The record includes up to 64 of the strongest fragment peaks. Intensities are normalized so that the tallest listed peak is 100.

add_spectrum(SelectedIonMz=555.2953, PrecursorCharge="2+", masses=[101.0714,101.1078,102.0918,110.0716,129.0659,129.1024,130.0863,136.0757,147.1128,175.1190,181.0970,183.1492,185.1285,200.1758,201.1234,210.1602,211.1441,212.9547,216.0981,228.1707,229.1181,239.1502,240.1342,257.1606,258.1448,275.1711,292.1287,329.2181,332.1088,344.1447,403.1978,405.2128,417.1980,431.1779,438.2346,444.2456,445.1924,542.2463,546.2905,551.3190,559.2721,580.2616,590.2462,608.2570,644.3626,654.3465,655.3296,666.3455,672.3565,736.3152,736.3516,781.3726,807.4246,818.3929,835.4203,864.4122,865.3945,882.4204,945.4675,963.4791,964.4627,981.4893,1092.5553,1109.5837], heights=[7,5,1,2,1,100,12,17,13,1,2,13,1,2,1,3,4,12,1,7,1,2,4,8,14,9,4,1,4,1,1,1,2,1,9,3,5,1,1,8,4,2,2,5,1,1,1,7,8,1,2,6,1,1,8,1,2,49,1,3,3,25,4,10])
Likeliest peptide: KVTDDLYQK
Confidence: high
Mods: none; Chemical formula: C49H80N12O17; Error: -0.4 ppm; Share of listed intensity explained: 87%; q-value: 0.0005; Measured neutral mass: 1108.576 Da; Stretches of unproven order: none
Peak labels: imm(Q) 101.0714 | a(1) 101.1078 | y(1)-H2O 129.1024 | y(1)-NH3 130.0863 | imm(Y) 136.0757 | y(1) 147.1128 | a(2) 200.1758 | int(VT) 201.1234 | b(2)-H2O 210.1602 | b(2)-NH3 211.1441 | b(2) 228.1707 | int(DL) 229.1181 | y(2)-H2O 257.1606 | y(2)-NH3 258.1448 | y(2) 275.1711 | int(YQ) 292.1287 | b(3) 329.2181 | int(TDD) 332.1088 | int(DDL) 344.1447 | int(LYQ) 405.2128 | int(VTDD) 431.1779 | y(3) 438.2346 | b(4) 444.2456 | int(TDDL) 445.1924 | b(5)-NH3 542.2463 | precursor-H2O++ 546.2905 | y(4) 551.3190 | b(5) 559.2721 | a(6) 644.3626 | b(6)-H2O 654.3465 | b(6)-NH3 655.3296 | y(5) 666.3455 | b(6) 672.3565 | y(6) 781.3726 | a(7) 807.4246 | b(7)-NH3 818.3929 | b(7) 835.4203 | y(7)-H2O 864.4122 | y(7)-NH3 865.3945 | y(7) 882.4204 | b(8)-H2O 945.4675 | b(8) 963.4791 | y(8)-NH3 964.4627 | y(8) 981.4893 | precursor 1109.5837

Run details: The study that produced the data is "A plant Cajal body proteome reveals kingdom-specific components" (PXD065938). Derived from Nicotiana benthamiana. Sample conditions: material: leaf; extract: streptavidin-enriched biotinylated proteins; treatment: biotin labelling; method: Q Exactive HF, top7; pooled peak list. The protease here was trypsin. Fragment peaks have been charge-reduced to 1+ wherever their charge could be determined.